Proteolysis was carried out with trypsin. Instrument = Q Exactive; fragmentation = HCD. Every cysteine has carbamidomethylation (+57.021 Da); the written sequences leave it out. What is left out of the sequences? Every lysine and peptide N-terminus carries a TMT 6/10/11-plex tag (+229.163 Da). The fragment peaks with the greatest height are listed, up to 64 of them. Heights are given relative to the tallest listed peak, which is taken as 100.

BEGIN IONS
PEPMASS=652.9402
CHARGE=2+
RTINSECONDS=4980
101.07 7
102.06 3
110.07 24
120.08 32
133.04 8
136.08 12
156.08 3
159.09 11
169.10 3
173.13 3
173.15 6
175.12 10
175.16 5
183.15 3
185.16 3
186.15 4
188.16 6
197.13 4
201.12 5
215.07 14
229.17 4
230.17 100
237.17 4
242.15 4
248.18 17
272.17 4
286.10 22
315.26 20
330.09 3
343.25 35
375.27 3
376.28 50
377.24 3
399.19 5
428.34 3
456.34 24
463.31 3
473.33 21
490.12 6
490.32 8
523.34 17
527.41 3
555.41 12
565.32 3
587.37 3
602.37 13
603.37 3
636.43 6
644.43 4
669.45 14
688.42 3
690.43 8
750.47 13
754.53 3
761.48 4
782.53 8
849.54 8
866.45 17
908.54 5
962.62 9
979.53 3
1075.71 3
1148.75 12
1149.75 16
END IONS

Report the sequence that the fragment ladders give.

The precursor ion at m/z 652.9402 carries charge 2+, so its neutral mass is 1303.866 Da.

The y ions, taken from the C-terminus, build up from water plus a proton (19.018):
y1 376.28: +357.26 = K(+229.16)
y2 523.34: +147.06 = F
y3 636.43: +113.09 = L/I
y4 750.47: +114.04 = N
y5 849.54: +99.07 = V
y6 962.62: +113.08 = L/I
Between the last y ion and the whole peptide (MH+): 342.25 = L/I with the terminal +229.16

b ions read from the N-terminal end; the starting point is a proton (1.007):
b1 343.25: +342.24 = L/I with the terminal +229.16
b2 456.34: +113.09 = L/I
b3 555.41: +99.07 = V
b4 669.45: +114.04 = N
b5 782.53: +113.08 = L/I
Gap from the last b ion to MH+ - H2O: 504.33 = possibly F + K(+229.16)

The matching peptide is LLVNIFK; 1303.863 Da is its calculated mass. The masses do not tell L from I, so that choice is not read from the ladders.

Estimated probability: 99%
Marked peaks: y1 = 376.28, y2 = 523.34, y3 = 636.43, y4 = 750.47, y5 = 849.54, y6 = 962.62, b1 = 343.25, b2 = 456.34, b3 = 555.41, b4 = 669.45, b5 = 782.53, a1 = 315.26, a2 = 428.34, a3 = 527.41, a5 = 754.53, precursor-NH3 2+ = 644.43, Imm-F = 120.08, whole tag = 230.17
Probably mixed in: FTSSVDIQIVGDDLTVTNPK [z=4] - y2 = 473.33, b3 = 565.32, y3 = 587.37, y4 = 688.42, b6 = 866.45, b7 = 979.53